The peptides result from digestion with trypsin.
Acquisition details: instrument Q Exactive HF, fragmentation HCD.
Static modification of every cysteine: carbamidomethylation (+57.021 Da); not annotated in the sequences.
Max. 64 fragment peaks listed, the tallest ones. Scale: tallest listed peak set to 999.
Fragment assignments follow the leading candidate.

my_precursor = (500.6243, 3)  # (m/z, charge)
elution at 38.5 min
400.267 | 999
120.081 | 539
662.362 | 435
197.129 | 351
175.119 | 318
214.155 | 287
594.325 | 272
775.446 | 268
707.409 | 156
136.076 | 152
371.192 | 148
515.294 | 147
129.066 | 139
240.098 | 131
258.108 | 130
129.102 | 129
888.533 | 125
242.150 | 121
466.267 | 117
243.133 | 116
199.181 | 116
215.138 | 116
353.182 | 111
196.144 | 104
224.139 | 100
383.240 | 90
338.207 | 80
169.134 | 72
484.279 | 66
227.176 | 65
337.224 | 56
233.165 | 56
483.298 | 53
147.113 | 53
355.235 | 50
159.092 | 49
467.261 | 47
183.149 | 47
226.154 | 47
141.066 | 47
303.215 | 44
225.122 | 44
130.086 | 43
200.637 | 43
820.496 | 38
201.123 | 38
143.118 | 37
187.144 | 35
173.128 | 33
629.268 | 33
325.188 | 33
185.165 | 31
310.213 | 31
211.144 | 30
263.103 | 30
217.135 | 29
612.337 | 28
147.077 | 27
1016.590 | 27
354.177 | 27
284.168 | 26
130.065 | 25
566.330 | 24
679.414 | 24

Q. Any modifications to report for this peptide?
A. No, none.

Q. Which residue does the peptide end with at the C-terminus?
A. Arginine, i.e. R.

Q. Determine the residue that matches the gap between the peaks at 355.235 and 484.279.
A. That is a gap of 129.044, so it matches glutamate (E) (residue mass 129.043).

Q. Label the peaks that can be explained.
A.
ion	m/z
y3	400.27
Imm-F	120.08
y5	662.36
y1	175.12
a2	214.16
b5-H2O	594.33
y6	775.45
b6-H2O	707.41
internal LEQ	371.19
y4	515.29
internal EQ-H2O	240.10
internal EQ	258.11
y7	888.53
b2	242.15
b4-H2O	466.27
internal LE	243.13
internal LL-CO	199.18
internal LE-CO	215.14
internal LEQ-H2O	353.18
b2-H2O	224.14
y3-NH3	383.24
b3-NH3	338.21
b4	484.28
internal LL	227.18
b3-H2O	337.22
b3	355.24
internal PK	226.15
y2	303.22
b2-NH3	225.12
y3++	200.64
b7-H2O	820.50
internal FD	263.10
b5	612.34
y8	1016.59

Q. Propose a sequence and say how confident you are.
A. QLLEQLLFDPKR
Confidence in the match: very strong

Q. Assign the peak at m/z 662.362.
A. m/z 662.362 represents y5, namely the last 5 residues (FDPKR), charge 1+.

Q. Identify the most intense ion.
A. m/z 400.267 is assigned as y3, that is, the last 3 residues (PKR), charge 1+.